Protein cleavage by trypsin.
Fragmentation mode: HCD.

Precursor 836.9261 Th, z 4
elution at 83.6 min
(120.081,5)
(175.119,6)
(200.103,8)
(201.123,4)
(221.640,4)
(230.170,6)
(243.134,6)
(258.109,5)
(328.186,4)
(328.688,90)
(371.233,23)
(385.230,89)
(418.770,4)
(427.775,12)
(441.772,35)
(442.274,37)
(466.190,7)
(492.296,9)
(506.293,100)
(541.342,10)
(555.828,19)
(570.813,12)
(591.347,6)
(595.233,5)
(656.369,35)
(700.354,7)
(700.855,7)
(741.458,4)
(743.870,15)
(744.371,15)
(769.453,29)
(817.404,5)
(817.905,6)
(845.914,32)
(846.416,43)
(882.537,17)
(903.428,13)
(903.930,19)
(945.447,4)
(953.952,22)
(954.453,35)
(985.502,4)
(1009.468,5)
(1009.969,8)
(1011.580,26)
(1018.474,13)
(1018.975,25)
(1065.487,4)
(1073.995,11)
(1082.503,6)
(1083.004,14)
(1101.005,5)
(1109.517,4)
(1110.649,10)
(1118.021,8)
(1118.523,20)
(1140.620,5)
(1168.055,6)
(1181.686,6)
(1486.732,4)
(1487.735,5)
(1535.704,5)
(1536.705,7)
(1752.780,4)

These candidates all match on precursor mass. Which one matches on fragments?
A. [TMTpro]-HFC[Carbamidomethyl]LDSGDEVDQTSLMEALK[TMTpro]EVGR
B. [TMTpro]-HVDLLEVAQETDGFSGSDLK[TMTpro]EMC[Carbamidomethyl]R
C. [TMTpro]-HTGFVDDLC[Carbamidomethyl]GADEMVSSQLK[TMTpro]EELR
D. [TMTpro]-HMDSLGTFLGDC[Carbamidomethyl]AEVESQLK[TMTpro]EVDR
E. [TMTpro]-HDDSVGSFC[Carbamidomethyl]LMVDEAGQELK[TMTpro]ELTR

(B)

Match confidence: 99%
Marked peaks:
  120.081 F immonium
  175.119 y1+
  200.103 internal AQ
  221.640 b1++
  243.134 internal LE
  258.109 internal QE
  328.186 internal VDL
  328.688 b3++
  385.230 b4++
  441.772 b5++
  442.274 b1+
  466.190 y3+
  506.293 b6++
  541.342 b2+
  555.828 b7++
  570.813 y6++
  591.347 b8++
  595.233 y4+
  656.369 b3+
  700.354 y9++
  700.855 y9++ iso1
  741.458 a4+
  743.870 y10++
  744.371 y10++ iso1
  769.453 b4+
  817.404 y11++
  817.905 y11++ iso1
  845.914 y12++
  846.416 y12++ iso1
  882.537 b5+
  903.428 y13++
  903.930 y13++ iso1
  945.447 y14-NH3++
  953.952 y14++
  954.453 y14++ iso1
  1009.468 y15-H2O++
  1009.969 y15-NH3++
  1011.580 b6+
  1018.474 y15++
  1018.975 y15++ iso1
  1073.995 y16-NH3++
  1082.503 y16++
  1083.004 y16++ iso1
  1109.517 y17-NH3++
  1110.649 b7+
  1118.021 y17++
  1118.523 y17++ iso1
  1140.620 y6+
  1181.686 b8+
  1486.732 y10+
  1487.735 y10+ iso1